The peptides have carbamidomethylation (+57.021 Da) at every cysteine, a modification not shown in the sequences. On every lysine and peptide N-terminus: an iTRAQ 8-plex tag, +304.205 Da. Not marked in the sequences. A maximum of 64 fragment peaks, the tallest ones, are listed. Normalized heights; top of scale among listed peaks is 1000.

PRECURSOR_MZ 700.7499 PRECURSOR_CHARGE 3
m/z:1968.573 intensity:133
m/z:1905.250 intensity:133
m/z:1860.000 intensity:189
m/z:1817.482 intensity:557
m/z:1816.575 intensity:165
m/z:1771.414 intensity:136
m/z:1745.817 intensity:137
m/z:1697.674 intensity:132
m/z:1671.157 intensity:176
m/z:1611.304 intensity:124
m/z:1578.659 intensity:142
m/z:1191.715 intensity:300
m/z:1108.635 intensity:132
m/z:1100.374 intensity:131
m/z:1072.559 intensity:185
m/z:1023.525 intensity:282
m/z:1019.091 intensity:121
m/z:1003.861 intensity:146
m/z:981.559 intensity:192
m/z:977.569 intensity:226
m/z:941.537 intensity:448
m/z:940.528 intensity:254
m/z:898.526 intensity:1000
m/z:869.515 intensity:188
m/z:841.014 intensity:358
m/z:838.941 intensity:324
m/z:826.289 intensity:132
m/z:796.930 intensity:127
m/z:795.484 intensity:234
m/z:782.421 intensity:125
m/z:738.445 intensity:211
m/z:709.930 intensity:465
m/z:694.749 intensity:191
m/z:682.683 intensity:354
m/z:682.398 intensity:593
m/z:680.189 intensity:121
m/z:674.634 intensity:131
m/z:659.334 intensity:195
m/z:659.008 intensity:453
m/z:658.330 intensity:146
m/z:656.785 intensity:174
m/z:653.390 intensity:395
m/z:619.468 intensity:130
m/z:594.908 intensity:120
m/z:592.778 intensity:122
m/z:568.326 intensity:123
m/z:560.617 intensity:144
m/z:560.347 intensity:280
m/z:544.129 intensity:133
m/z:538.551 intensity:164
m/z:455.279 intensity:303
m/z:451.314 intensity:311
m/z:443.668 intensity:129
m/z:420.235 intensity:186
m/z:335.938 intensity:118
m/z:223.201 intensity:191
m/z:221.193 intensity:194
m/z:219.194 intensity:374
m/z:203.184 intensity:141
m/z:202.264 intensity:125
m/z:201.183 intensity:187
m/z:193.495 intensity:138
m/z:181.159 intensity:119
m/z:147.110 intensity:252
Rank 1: DGKPIWLGSSK
Match probability: 99%
Precursor mass error: -10.9 ppm | Share of listed intensity explained: 28% | Backbone bonds with an ion: 7 of 10 | Residues whose order the peaks leave open: G2-K3, P4-I5
Labelled peaks: [(420.235, "b1"), (451.314, "y1"), (455.279, "b3^2"), (560.347, "b5^2"), (653.390, "b6^2"), (682.398, "y4"), (694.749, "prec-H2O^3"), (709.930, "b7^2"), (738.445, "b8^2"), (795.484, "y5"), (841.014, "y10^2"), (981.559, "y6"), (1191.715, "y8")]

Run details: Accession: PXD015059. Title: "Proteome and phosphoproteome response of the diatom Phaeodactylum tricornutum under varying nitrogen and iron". Sample source (organism): Phaeodactylum tricornutum. Conditions of this sample: material: cells; fraction: fraction 3. MS used: LTQ Orbitrap Velos.